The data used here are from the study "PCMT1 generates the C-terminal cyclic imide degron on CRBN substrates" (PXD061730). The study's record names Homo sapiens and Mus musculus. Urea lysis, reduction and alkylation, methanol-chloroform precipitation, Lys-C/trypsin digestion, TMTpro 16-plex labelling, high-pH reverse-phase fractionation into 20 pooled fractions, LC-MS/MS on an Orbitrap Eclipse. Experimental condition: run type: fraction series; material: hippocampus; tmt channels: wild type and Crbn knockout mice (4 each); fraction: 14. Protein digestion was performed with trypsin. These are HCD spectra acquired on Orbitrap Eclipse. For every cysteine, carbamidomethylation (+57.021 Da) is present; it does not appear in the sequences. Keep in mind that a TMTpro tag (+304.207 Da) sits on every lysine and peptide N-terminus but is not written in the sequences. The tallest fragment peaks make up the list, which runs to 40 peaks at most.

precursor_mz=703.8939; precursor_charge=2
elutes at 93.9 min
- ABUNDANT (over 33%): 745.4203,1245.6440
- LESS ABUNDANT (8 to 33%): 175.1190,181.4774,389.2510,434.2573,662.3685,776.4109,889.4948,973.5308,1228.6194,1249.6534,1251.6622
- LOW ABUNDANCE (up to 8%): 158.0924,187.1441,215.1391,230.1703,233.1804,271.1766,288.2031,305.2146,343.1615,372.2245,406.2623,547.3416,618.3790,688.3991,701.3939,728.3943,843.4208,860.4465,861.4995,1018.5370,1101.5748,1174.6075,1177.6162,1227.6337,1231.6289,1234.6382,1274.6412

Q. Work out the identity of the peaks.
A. y(1) +R at 175.1190 | y(2) +L at 288.2031 | y(3) +T at 389.2510 | y(6) +GLE at 688.3991 | y(7) +G at 745.4203 | y(8) +D at 860.4465 | y(9) +I at 973.5308 | b(1) +E at 434.2573 | b(2) +I at 547.3416 | b(3) +D at 662.3685 | b(5) +GG at 776.4109 | b(6) +L at 889.4948 | b(7) +E at 1018.5370 | y(1)-NH3 at 158.0924 | y(2)-NH3 at 271.1766 | y(3)-NH3 at 372.2245 | y(7)-NH3 at 728.3943 | y(8)-NH3 at 843.4208 | b(8)-H2O at 1101.5748 | a(1) at 406.2623 | a(6) at 861.4995 | int. TL-CO at 187.1441 | int. TL at 215.1391 | int. IDGG at 343.1615 | cleaved tag at 305.2146

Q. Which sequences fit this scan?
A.
  EIDGGLETLR [confident]

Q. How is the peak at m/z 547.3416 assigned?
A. The peak at m/z 547.3416 belongs to b(2), i.e. the first 2 residues (EI), charge 1+.

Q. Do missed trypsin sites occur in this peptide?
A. None.

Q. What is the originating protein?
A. Electron transfer flavoprotein subunit beta (ETFB, P38117, Homo sapiens), residues 165 to 174; number of other genes with the same peptide: 2.